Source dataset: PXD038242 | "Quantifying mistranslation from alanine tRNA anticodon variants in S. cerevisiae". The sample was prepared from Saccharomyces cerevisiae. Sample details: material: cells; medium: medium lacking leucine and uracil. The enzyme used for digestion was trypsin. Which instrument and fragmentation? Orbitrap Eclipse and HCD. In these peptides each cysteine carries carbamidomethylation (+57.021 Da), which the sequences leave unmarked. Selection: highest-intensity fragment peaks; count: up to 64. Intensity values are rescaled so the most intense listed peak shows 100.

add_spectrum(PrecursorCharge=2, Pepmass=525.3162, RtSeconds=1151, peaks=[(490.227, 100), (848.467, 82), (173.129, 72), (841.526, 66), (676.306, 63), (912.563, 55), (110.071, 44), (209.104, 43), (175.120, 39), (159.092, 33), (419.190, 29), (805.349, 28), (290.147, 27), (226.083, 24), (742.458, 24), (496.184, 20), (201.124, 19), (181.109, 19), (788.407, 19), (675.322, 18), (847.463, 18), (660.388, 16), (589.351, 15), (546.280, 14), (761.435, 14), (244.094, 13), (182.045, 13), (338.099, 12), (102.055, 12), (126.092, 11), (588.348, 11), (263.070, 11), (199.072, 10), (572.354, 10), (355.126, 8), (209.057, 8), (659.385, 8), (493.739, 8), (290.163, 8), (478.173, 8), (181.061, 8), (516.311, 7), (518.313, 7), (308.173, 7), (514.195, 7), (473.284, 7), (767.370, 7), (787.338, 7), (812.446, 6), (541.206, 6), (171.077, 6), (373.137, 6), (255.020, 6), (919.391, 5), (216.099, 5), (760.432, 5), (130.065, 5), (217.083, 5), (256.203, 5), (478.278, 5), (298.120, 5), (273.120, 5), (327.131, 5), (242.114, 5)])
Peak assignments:
* 841.526 = y7
* 912.563 = y8
* 110.071 = H immonium
* 209.104 = b2
* 175.120 = y1
* 742.458 = y6
* 181.109 = a2
* 126.092 = K(ac)-17 immonium
* 572.354 = y5
* 290.163 = b3-18
* 516.311 = precursor-18^2+
* 308.173 = b3
* 473.284 = y4
* 478.278 = b4
Candidate: HAVK[Acetyl]VQGIR (prob. 0.99)
Theoretical neutral mass: 1048.6142 Da
Precursor error: +3.5 ppm
Matched intensity: 29%
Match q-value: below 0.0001
Protein: Mannan polymerase I complex VAN1 subunit (VAN1, P23642)
Protein positions: 326-334
Species: Saccharomyces cerevisiae
Neutral mass: 1048.618 Da
Stretches of unproven order: Q6-I8
Likely interfering peptide: ENEWAEDR (2+, m/z 524.72): b2 244.094, y2 290.147, b3 373.137, y3 419.190, y4 490.227, y5 676.306, y6 805.349, y7 919.391